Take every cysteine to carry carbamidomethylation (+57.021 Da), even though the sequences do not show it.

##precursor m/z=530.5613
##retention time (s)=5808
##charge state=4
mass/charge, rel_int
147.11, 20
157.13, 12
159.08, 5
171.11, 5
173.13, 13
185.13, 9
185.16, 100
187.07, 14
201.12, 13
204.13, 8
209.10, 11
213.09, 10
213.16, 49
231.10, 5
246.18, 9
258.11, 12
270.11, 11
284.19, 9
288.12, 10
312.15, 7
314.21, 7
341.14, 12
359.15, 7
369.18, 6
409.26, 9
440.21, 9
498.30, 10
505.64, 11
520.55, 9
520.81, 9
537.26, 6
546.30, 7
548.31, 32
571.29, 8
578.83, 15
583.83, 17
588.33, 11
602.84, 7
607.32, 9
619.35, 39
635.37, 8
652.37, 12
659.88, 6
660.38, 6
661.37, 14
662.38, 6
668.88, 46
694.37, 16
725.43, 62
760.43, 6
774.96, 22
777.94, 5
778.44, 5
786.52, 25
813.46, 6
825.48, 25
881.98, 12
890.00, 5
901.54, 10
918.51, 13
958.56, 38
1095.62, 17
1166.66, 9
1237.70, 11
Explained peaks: {"a2": 185.16, "y14++": 725.43, "b2": 213.16, "y13++": 668.88, "y12++": 619.35, "y9": 958.56, "y10++": 548.31, "y16++": 825.48, "y7": 786.52, "y15++": 774.96, "y1": 147.11, "y10": 1095.62, "y11++": 583.83, "GE internal": 187.07, "y18++": 918.51, "TV internal": 201.12, "TV-CO internal": 173.13, "LA-CO internal": 157.13, "AGE internal": 258.11, "GET-H2O internal": 270.11, "AH internal": 209.10, "y12": 1237.70, "y8": 901.54, "GET internal": 288.12, "ET-H2O internal": 213.09, "b3": 284.19, "y11": 1166.66, "y2": 246.18, "LA internal": 185.13, "TVL internal": 314.21, "AGET internal": 359.15, "y13-H2O++ M+1": 660.38, "y13-H2O++": 659.88, "y17++": 890.00, "ET internal": 231.10, "GE-CO internal": 159.08, "VA internal": 171.11}
Sequences that fit:
1. VLAGETVLVAAHGN(deam)SLRALVK [0.98]
Modified residues: deamidation on N14 | Intensity explained: 75% | Precursor neutral mass: 2118.216 Da

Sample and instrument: Sample conditions: organism: Homo sapiens; material: dental calculus (archaeological). enzyme=trypsin. Mass spectrometer: Q Exactive Plus. Fragmentation method: HCD.